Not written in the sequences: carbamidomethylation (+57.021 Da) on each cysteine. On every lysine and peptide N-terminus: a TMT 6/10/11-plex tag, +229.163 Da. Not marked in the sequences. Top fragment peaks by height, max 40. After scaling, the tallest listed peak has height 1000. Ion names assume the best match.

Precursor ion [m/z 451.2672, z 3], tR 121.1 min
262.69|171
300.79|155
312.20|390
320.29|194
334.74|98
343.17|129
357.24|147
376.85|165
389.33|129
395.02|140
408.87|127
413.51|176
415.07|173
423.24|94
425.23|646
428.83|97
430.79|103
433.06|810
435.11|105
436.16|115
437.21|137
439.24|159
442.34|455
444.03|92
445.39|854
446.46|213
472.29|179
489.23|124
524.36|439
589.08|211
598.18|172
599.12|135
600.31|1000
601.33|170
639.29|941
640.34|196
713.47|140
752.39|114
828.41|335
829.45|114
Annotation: y2 at 312.20 | y3 at 425.23 | y4 at 524.36 | y4++ at 262.69 | y5 at 639.29 | y5++ at 320.29 | y6 at 752.39 | y6++ at 376.85 | b1 at 343.17 | b2 at 472.29 | b3 at 600.31 | b4 at 713.47 | b4++ at 357.24 | b5 at 828.41 | parent-H2O+++ at 445.39 | b3 isotope at 601.33 | y5 isotope at 640.34 | b5 isotope at 829.45
Top hit: LEQIDVIHR
Chance of being right: 99%
Modifications: only the fixed ones; Elemental formula: C57[13C]4H103N16[15N]O17; Error: -1.8 ppm; Backbone bonds with an ion: 7 of 8; Taxon: Rattus norvegicus; Precursor neutral mass: 1350.780 Da; Cleavage: one end was not made by the enzyme; Order taken from the database: H8-R9

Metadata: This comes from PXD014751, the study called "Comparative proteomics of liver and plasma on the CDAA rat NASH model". The origin of the sample is Rattus norvegicus. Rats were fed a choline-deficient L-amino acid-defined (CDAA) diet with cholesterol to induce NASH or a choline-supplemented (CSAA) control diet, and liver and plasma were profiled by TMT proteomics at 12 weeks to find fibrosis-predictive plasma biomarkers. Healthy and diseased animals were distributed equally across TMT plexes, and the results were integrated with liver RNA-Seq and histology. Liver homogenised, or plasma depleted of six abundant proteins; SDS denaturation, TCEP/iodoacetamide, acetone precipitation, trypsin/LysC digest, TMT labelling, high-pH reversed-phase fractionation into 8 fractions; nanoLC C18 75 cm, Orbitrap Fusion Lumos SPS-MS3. Sample conditions: strain: Han Wistar (RjHan:WI); time: 12 weeks on diet; diet: CDAA and CSAA animals mixed in one TMT plex. Cleaved with trypsin. Acquisition: CID on Orbitrap Fusion Lumos. Fragment masses are of low resolution, good to about 0.5 m/z.